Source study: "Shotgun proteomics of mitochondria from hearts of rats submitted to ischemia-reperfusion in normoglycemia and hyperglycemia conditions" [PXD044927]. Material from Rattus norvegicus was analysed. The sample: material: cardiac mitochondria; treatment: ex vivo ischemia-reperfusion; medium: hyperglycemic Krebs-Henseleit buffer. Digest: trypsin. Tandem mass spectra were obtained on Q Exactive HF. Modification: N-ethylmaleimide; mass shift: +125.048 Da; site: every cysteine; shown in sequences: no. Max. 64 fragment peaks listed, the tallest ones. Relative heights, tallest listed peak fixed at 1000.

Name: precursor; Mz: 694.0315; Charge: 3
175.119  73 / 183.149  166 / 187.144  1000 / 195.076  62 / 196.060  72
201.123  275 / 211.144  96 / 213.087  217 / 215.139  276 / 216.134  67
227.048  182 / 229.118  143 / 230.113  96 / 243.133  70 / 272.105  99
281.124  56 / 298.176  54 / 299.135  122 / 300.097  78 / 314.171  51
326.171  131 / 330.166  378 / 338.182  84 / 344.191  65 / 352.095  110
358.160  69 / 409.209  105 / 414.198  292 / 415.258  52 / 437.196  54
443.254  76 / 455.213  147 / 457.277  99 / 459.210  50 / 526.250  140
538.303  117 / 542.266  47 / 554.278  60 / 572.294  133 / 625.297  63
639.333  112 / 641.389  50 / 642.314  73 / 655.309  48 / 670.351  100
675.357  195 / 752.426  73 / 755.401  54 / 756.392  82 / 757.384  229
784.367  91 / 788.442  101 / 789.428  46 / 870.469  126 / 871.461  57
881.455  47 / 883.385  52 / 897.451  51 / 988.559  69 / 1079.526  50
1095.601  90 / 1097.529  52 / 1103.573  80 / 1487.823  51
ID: TIDIEPDIEALLSKQPSNP - secure, 99%
Modified residues: none; Calculated mass: 2079.0736 Da; Precursor mass error: -0.4 ppm; Precursor neutral mass: 2079.073 Da
Fragment ions: 187.14 is a2, 330.17 is b3, 414.20 is y4, 215.14 is b2, 201.12 is int. LS, 757.38 is y7, 213.09 is y2-NH3, 455.21 is int. DIEP, 229.12 is int. ID, 526.25 is int. PDIEA, 572.29 is b5, 326.17 is int. PDI, 870.47 is y8, 299.14 is y3-H2O, 639.33 is int. PDIEAL, 670.35 is y6, 457.28 is int. LSKQ, 230.11 is y2, 784.37 is b7, 443.25 is b4, 243.13 is int. IE, 358.16 is int. DIE, 216.13 is int. SK, 344.19 is int. SKQ, 554.28 is b5-H2O, 415.26 is a4, 1097.53 is b10, 314.17 is int. IEA, 897.45 is b8, 1079.53 is b10-H2O